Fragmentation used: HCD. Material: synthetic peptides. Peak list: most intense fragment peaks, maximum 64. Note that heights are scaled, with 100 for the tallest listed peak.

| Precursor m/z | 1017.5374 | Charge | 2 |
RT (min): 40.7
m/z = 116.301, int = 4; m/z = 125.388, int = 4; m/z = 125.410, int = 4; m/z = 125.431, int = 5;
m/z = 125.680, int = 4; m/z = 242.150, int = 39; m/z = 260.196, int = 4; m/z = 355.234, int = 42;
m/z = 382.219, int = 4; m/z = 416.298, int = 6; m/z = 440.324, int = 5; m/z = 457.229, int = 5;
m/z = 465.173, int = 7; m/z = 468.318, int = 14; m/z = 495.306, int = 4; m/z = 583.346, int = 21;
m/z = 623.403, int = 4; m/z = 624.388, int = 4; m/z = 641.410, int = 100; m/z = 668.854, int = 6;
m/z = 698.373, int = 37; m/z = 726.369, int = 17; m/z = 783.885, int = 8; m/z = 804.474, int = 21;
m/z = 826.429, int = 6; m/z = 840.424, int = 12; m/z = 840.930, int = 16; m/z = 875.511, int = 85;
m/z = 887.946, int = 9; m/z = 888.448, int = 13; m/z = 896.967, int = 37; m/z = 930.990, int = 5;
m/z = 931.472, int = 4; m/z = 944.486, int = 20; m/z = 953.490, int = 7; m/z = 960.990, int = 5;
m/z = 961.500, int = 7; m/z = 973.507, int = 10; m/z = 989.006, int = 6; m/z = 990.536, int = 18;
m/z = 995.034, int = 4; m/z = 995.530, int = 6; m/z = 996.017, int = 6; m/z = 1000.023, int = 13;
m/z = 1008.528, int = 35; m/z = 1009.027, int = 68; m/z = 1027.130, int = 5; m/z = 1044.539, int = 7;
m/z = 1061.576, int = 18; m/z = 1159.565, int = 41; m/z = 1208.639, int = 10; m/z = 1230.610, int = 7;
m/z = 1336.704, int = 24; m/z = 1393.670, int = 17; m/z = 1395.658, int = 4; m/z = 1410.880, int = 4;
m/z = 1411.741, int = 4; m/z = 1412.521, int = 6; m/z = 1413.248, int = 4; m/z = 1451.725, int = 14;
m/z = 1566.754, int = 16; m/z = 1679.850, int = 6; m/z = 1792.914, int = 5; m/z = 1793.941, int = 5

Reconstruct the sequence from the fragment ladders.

Precursor m/z = 1017.5374, charge = 2+, neutral mass = 2033.060 Da.

y series read C-terminus first; origin at water plus a proton (19.018):
y2 260.196: +241.178 = possibly K + L/I
y3 416.298: +156.102 = R
y5 641.410: +225.112 = possibly P + Q
y6 804.474: +163.064 = Y
y7 875.511: +71.037 = A
y8 990.536: +115.025 = D
y9 1061.576: +71.040 = A
y10 1208.639: +147.063 = F
y11 1336.704: +128.065 = Q
y12 1451.725: +115.021 = D
y13 1566.754: +115.029 = D
y14 1679.850: +113.096 = L/I
Going from the last y ion to the whole peptide (MH+): 354.22 = a stretch that the mass alone does not identify

b series read N-terminus first; origin at a proton (1.007):
b2 242.150: +241.143 = possibly L/I + Q
b3 355.234: +113.084 = L/I
b4 468.318: +113.084 = L/I
b5 583.346: +115.028 = D
b6 698.373: +115.027 = D
b7 826.429: +128.056 = Q
b8 973.507: +147.078 = F
b9 1044.539: +71.032 = A
b10 1159.565: +115.026 = D
b11 1230.610: +71.045 = A
b12 1393.670: +163.060 = Y

What the steps support is [241.143 Da]LLDDQFADAY[225.112 Da]R[241.178 Da]; they leave the rest open. Any L could be I.

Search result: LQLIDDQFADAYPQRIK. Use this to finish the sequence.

241.143: LQ, 241.143 by calculation
225.112: PQ, 225.111 by calculation
241.178: IK, 241.179 by calculation
The whole peptide comes to 2033.058 Da, against 2033.060 measured.

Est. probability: 99%
Annotated peaks:
* 260.20 = y2+
* 416.30 = y3+
* 641.41 = y5+
* 804.47 = y6+
* 875.51 = y7+
* 990.54 = y8+
* 1061.58 = y9+
* 1208.64 = y10+
* 1336.70 = y11+
* 668.85 = y11++
* 1451.73 = y12+
* 726.37 = y12++
* 1566.75 = y13+
* 783.89 = y13++
* 1679.85 = y14+
* 840.42 = y14++
* 1792.91 = y15+
* 896.97 = y15++
* 960.99 = y16++
* 242.15 = b2+
* 355.23 = b3+
* 468.32 = b4+
* 583.35 = b5+
* 698.37 = b6+
* 826.43 = b7+
* 973.51 = b8+
* 1044.54 = b9+
* 1159.57 = b10+
* 1230.61 = b11+
* 1393.67 = b12+
* 887.95 = b15++
* 944.49 = b16++
* 624.39 = y5-NH3+
* 888.45 = y15-NH3++
* 440.32 = a4+
* 1008.53 = prec-H2O++
* 1009.03 = prec-NH3++
* 382.22 = int. PQR
* 457.23 = int. LIDD
* 495.31 = int. PQRI
* 840.93 = y14++ M+1
* 961.50 = y16++ M+1